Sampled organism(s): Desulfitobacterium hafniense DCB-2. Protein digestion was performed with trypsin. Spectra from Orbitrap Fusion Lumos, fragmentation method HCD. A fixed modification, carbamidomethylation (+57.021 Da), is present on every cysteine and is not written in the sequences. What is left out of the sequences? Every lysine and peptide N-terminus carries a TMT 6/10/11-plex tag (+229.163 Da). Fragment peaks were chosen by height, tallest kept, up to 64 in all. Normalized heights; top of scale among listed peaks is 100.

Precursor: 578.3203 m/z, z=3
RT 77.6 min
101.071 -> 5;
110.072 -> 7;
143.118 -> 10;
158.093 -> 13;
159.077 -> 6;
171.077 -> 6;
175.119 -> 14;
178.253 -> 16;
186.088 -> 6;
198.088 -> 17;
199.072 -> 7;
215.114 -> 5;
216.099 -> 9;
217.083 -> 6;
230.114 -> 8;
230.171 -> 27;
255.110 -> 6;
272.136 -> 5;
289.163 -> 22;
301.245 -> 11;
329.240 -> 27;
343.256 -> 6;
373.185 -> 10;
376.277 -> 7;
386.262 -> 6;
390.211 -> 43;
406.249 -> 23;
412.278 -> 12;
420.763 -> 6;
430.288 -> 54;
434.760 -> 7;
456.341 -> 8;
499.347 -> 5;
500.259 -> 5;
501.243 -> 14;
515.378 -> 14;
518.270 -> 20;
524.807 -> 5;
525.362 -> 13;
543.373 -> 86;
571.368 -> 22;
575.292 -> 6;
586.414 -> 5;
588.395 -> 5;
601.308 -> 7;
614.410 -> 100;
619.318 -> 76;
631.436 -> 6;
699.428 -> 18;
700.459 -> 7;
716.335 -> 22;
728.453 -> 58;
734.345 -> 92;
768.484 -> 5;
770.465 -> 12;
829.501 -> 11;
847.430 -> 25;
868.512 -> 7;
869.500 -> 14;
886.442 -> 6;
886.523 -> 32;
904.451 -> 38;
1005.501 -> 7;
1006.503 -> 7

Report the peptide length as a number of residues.
Residue count: 15.

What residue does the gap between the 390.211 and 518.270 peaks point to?
The interval measures 128.059 and matches glutamine (Q), residue mass 128.059.

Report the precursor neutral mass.
Applying (m/z − 1.00728) × 3 yields 1731.939 Da.

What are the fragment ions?
101.071 immonium Q; 158.093 y1-NH3+; 159.077 int(TG); 175.119 y1+; 186.088 int(AN); 198.088 int(NT-H2O); 199.072 int(DT-H2O); 215.114 y2-NH3+; 216.099 int(NT); 217.083 int(DT); 230.114 int(TQ); 230.171 cleaved tag; 272.136 y3-NH3+; 289.163 y3+; 301.245 a1+; 329.240 b1+; 373.185 y4-NH3+; 390.211 y4+; 412.278 b2-H2O+; 430.288 b2+; 500.259 y5-H2O+; 501.243 y5-NH3+; 515.378 a3+; 518.270 y5+; 525.362 b3-H2O+; 543.373 b3+; 586.414 a4+; 601.308 y6-H2O+; 614.410 b4+; 619.318 y6+; 700.459 a5+; 716.335 y7-H2O+; 728.453 b5+; 734.345 y7+; 829.501 b6+; 847.430 y8+; 868.512 b7-H2O+; 869.500 b7-NH3+; 886.442 y9-H2O+; 886.523 b7+; 904.451 y9+; 1005.501 y10+; 1006.503 y10+ 13C

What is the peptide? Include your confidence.
1. VTLANTGLDTQTGGR, probability 0.99

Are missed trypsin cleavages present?
There are none.

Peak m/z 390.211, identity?
Assignment for m/z 390.211: y4+, i.e. the last 4 residues (TGGR), charge 1+.

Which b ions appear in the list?
b1, b2, b3, b4, b5, b6 and b7.